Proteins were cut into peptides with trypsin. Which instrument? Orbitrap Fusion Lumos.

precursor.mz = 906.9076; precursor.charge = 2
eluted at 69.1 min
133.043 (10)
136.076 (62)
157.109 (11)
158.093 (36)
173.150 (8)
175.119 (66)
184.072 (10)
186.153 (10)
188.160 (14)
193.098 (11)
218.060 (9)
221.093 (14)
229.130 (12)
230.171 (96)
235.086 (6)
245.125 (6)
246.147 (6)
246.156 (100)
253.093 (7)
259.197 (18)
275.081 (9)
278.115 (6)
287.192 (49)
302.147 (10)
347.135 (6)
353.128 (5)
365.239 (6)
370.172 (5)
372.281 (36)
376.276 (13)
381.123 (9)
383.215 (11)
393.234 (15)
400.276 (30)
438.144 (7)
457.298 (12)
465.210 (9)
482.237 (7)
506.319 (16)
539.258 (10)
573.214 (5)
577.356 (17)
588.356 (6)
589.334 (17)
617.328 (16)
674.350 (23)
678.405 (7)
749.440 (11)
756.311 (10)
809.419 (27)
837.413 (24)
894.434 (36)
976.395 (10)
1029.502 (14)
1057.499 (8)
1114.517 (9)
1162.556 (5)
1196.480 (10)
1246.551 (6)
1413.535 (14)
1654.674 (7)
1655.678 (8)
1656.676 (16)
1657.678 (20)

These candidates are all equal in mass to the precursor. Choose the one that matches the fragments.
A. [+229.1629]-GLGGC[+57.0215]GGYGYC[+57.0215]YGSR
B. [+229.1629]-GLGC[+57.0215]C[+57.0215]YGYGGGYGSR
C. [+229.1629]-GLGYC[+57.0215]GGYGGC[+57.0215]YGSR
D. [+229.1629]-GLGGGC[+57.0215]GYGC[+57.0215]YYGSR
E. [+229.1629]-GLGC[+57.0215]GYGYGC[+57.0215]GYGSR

E - [+229.1629]-GLGC[+57.0215]GYGYGC[+57.0215]GYGSR.

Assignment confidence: very high
Fragment annotation: tag ion = 230.171; y1 = 175.119; Y immonium = 136.076; b1 = 287.192; b7 = 894.434; y1-NH3 = 158.093; a2 = 372.281; b2 = 400.276; a6 = 809.419; b6 = 837.413; b5 = 674.350; a1 = 259.197; a4 = 589.334; b4 = 617.328; internal GY = 221.093; y13 = 1413.535; a8 = 1029.502; b3 = 457.298; y1-H2O = 157.109; internal GY-CO = 193.098; y5 = 539.258; y11 = 1196.480; y7 = 756.311; y3-NH3 = 302.147; C(cam) immonium = 133.043; y9 = 976.395; b9 = 1114.517; internal GC[+57.0215] = 218.060; internal C[+57.0215]GY = 381.123; internal GC[+57.0215]G = 275.081; y4-NH3 = 465.210; b8 = 1057.499; y4 = 482.237; internal GC[+57.0215]GY = 438.144; internal GYG = 278.115; y2-NH3 = 245.125